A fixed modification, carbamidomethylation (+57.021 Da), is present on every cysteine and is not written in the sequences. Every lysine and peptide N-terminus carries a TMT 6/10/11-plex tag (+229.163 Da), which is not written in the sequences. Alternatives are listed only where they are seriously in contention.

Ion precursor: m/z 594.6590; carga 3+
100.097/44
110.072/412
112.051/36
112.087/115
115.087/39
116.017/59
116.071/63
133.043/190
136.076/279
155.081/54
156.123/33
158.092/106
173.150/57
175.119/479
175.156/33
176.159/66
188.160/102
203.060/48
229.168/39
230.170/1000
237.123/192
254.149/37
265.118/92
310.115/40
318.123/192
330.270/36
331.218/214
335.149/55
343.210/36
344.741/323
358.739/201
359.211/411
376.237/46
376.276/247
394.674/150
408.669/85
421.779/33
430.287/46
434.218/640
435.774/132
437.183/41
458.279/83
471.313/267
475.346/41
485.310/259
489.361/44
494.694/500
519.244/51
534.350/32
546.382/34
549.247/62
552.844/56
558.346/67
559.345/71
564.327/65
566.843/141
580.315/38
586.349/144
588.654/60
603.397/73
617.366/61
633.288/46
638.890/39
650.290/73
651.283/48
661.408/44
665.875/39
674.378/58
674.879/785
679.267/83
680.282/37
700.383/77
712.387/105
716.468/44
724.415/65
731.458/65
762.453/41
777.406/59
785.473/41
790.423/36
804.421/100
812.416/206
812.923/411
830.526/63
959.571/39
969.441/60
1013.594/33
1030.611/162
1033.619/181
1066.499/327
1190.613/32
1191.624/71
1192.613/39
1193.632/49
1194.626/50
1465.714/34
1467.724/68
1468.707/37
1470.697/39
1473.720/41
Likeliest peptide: EKPGVYTDVCR
Match probability: 99%
Calculated monoisotopic mass: 1780.9548 Da | Explained intensity: 50% | Backbone bonds with an ion: 10 of 10 | Observed mass: 1780.955 Da | Residues whose order the peaks leave open: none
Interpreted peaks:
immonium R-17: 112.087
immonium C(cam): 133.043
immonium Y: 136.076
y1-17: 158.092
y1: 175.119
whole tag: 230.170
internal-PGV: 254.149
y2-17: 318.123
a1: 331.218
y2: 335.149
b2(2+): 358.739
b1: 359.211
y3: 434.218
b4(2+): 435.774
b5(2+): 485.310
y4: 549.247
b6(2+): 566.843
p-18(3+): 588.654
b7(2+): 617.366
internal-PGVYTD: 633.288
y5: 650.290
b8-18(2+): 665.875
b8(2+): 674.879
y10(2+): 712.387
b2: 716.468
b9(2+): 724.415
b10(2+): 804.421
y8: 969.441
y9: 1066.499

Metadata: This sample is of Canis lupus familiaris origin. Conditions of this sample: material: cerebrospinal fluid. Digested with trypsin. The instrument in this experiment was Q Exactive Plus.